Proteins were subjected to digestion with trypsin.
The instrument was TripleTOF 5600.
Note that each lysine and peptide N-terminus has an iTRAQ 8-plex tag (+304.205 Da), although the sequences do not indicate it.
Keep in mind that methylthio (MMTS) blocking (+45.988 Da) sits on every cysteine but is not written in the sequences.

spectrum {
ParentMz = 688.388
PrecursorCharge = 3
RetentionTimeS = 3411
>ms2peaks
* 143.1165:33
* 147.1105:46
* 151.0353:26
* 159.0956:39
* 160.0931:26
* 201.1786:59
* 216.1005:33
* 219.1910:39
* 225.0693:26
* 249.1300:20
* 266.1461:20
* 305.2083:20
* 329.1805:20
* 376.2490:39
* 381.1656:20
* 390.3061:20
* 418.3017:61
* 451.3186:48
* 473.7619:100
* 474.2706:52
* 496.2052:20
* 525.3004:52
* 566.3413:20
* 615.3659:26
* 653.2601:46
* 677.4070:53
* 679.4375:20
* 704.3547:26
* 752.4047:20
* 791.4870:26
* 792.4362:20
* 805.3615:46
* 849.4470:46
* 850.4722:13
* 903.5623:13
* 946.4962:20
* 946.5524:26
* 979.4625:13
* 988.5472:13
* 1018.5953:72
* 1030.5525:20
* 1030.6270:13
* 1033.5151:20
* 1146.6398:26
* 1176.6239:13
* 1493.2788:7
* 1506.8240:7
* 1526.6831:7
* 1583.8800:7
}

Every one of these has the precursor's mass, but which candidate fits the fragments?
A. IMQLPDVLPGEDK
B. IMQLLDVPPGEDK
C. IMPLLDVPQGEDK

The answer is B, IMQLLDVPPGEDK.

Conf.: 0.90
Peak labels: 451.3186 y1 | 566.3413 y2 | 752.4047 y4 | 849.4470 y5 | 946.4962 y6 | 473.7619 y6^2+ | 418.3017 b1 | 677.4070 b3 | 903.5623 b5 | 1018.5953 b6 | 390.3061 a1 | 496.2052 internal PPGED